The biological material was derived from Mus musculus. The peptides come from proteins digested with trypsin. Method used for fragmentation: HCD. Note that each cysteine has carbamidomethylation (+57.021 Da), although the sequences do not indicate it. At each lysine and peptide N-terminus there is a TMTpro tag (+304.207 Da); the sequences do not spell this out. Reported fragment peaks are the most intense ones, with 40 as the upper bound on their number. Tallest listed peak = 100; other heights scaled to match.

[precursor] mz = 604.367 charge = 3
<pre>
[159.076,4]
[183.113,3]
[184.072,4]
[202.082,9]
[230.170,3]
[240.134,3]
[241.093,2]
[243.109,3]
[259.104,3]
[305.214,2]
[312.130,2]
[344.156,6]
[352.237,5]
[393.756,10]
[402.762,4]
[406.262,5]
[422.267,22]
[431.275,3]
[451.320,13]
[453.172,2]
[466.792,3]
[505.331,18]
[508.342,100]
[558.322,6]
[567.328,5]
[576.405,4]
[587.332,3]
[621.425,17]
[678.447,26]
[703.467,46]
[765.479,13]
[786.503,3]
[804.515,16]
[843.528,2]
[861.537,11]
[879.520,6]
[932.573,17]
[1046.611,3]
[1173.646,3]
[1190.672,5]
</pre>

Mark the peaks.
mz,ion
159.076,TG internal
184.072,NS-H2O internal
202.082,NS internal
241.093,NSG-H2O internal
243.109,GAN internal
259.104,NSG internal
305.214,cleaved tag
344.156,TGAN internal
406.262,b1
451.320,y1
505.331,b2
508.342,y2
576.405,a3
621.425,y3
678.447,y4
703.467,b4
765.479,y5
786.503,b5-H2O
804.515,b5
843.528,b6-H2O
861.537,b6
879.520,y6
932.573,b7
1046.611,b8
1173.646,b10-NH3
1190.672,b10

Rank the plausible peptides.
TVVVTGANSGIGK
Reliability: 99%

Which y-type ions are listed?
y1, y2, y3, y4, y5 and y6.

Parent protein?
Dehydrogenase/reductase SDR family member 13 (Dhrs13, Q5SS80), residues 38 to 50.

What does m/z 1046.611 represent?
m/z 1046.611 = b8; the first 8 residues (TVVVTGAN), charge 1+.